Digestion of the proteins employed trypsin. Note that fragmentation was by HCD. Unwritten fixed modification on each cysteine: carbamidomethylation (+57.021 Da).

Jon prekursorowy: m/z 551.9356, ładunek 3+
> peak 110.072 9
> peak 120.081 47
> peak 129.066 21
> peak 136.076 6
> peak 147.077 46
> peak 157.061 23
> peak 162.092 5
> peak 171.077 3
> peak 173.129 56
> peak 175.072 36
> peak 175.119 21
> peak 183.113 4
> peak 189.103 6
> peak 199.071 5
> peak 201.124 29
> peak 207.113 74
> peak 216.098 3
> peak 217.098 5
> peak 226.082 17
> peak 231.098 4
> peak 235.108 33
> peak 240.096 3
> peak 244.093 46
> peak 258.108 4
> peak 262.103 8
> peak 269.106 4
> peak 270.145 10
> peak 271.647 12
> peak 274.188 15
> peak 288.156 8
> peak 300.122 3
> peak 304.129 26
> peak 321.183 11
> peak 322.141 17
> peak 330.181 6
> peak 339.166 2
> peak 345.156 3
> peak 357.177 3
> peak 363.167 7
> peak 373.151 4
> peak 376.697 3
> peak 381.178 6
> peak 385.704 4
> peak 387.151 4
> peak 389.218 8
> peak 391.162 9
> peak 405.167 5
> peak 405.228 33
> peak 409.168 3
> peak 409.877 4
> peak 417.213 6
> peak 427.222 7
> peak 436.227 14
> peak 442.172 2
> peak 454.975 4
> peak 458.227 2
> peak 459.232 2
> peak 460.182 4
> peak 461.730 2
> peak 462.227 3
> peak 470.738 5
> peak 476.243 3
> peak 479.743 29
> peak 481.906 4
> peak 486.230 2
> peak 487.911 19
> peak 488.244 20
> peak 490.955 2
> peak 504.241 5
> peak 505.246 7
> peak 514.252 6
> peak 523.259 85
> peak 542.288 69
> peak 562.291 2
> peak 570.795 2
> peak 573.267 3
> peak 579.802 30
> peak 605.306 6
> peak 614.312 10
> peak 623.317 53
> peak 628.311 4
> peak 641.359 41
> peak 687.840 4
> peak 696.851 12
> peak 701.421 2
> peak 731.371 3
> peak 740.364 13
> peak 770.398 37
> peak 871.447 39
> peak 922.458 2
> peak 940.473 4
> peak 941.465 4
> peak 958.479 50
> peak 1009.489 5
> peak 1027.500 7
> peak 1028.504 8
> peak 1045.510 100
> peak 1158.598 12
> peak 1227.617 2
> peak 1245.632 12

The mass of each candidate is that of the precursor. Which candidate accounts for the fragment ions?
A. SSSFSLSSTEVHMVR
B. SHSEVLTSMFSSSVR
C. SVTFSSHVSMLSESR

Best fit: A

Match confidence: very strong
Peak annotations: y1 175.12 | y2 274.19 | y3 405.23 | y4 542.29 | y4²⁺ 271.65 | y5 641.36 | y5²⁺ 321.18 | y6 770.40 | y6²⁺ 385.70 | y7 871.45 | y7²⁺ 436.23 | y8 958.48 | y8²⁺ 479.74 | y9 1045.51 | y9²⁺ 523.26 | y10 1158.60 | y10²⁺ 579.80 | y11 1245.63 | y11²⁺ 623.32 | y12²⁺ 696.85 | y13²⁺ 740.36 | b2 175.07 | b3 262.10 | b4 409.17 | y6-H2O²⁺ 376.70 | y7-H2O²⁺ 427.22 | y8-H2O 940.47 | y8-H2O²⁺ 470.74 | y9-H2O 1027.50 | y9-H2O²⁺ 514.25 | y10-H2O²⁺ 570.80 | y11-H2O 1227.62 | y11-H2O²⁺ 614.31 | y12-H2O²⁺ 687.84 | b2-H2O 157.06 | b3-H2O 244.09 | b4-H2O 391.16 | a2 147.08 | a4 381.18 | SL-CO internal 173.13 | SL-H2O internal 183.11 | SL internal 201.12 | SF-CO internal 207.11 | SF-H2O internal 217.10 | TE internal 231.10 | SF internal 235.11 | HM internal 269.11 | SLS-H2O internal 270.15 | SLS internal 288.16 | SSF-H2O internal 304.13 | SSF internal 322.14 | imm. H 110.07 | imm. F 120.08 | y9-H2O+i 1028.50